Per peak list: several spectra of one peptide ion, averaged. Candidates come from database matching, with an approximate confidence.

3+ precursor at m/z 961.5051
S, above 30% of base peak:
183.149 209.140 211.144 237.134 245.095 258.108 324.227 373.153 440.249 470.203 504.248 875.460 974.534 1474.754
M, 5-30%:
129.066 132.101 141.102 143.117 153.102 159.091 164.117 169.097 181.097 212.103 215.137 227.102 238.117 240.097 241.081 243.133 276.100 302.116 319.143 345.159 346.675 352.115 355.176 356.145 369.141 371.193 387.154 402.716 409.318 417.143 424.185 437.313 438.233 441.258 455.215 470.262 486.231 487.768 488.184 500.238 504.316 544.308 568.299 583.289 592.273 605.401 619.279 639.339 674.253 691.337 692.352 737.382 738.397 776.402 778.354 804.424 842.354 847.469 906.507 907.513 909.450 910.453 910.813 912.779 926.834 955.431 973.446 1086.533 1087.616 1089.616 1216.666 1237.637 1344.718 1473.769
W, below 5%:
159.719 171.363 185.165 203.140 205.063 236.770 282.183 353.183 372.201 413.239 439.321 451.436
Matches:
- HVPEEVLAVLEQEPIILPAWDPM[Oxidation]GAL	99%
Formula: C133H208N30O39S; Monoisotopic mass: 2881.4936 Da; Intensity explained: 64%; Bond coverage: 16 of 25; Order not fixed by the main ion series: H1-V2, P3-E5, P14-I16, P18-W20, P22-G24
Identified fragments: y1 (132.101) | immonium W (159.091) | y2 (203.140) | a2 (209.140) | b2 (237.134) | int M[Oxidation]GA (276.100) | int LPA (282.183) | int PM[Oxidation]G (302.116) | int PII (324.227) | int LEQ-H2O (353.183) | int PAW (355.176) | int PEE (356.145) | int EQE-H2O (369.141) | int LEQ (371.193) | int LEQ isotope (372.201) | int AWD (373.153) | int EQE (387.154) | b7++ (402.716) | int EVLA (413.239) | int DPM[Oxidation]G (417.143) | int PIIL (437.313) | b8++ (438.233) | y5-CH4SO (440.249) | y5-CH4SO isotope (441.258) | int VPEE (455.215) | int PAWD (470.203) | int VLEQ (470.262) | b9++ (487.768) | int LEQE (500.238) | y5 (504.248) | b10++ (544.308) | int PEEVL (568.299) | b5 (592.273) | int PIILPA (605.401) | y6 (619.279) | int PEEVLA (639.339) | b6 (691.337) | b6 isotope (692.352) | b13++ (737.382) | b7 (804.424) | a8 (847.469) | b8 (875.460) | y9-CH4SO (909.450) | y9-H2O (955.431) | y9 (973.446) | b9 (974.534) | y10 (1086.533) | b10 (1087.616) | b11 (1216.666) | b12 (1344.718) | b13 (1473.769) | b13 isotope (1474.754)

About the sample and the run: The analysed material came from Homo sapiens. Fragmented by HCD.